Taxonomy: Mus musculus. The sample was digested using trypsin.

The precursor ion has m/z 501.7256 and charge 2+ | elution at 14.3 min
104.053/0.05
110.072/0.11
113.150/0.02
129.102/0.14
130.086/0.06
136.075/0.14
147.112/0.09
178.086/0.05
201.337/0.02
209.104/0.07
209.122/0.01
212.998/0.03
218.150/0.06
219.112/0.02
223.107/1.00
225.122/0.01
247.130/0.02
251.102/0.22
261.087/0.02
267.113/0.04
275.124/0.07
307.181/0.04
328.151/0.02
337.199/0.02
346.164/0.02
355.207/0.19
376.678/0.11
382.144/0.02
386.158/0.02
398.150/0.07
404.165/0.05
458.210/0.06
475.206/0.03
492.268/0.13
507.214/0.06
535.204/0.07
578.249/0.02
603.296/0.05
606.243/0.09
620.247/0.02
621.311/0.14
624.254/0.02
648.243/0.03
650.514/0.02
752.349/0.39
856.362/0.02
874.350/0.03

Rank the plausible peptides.
SYMEHHAK
Confidence: 0.99

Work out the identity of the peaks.
| m/z | ion |
|---|---|
| 104.053 | immonium M |
| 110.072 | immonium H |
| 129.102 | y1-H2O |
| 130.086 | y1-NH3 |
| 136.075 | immonium Y |
| 147.112 | y1 |
| 209.104 | internal HA |
| 218.150 | y2 |
| 223.107 | a2 |
| 247.130 | internal HH-CO |
| 251.102 | b2 |
| 275.124 | internal HH |
| 337.199 | y3-H2O |
| 346.164 | internal HHA |
| 355.207 | y3 |
| 376.678 | y6 2+ |
| 382.144 | b3 |
| 386.158 | internal EHH-H2O |
| 398.150 | internal MEH |
| 404.165 | internal EHH |
| 458.210 | y7 2+ |
| 475.206 | internal EHHA |
| 492.268 | y4 |
| 535.204 | internal MEHH |
| 603.296 | y5-H2O |
| 620.247 | a5 |
| 621.311 | y5 |
| 648.243 | b5 |
| 752.349 | y6 |

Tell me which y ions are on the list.
y1, y2, y3, y4, y5, y6 and y7.

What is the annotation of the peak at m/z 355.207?
The annotation at m/z 355.207 is y3, which stands for the last 3 residues (HAK), charge 1+.

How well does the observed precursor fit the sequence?
Calc. m/z 501.7267, error -2.2 ppm.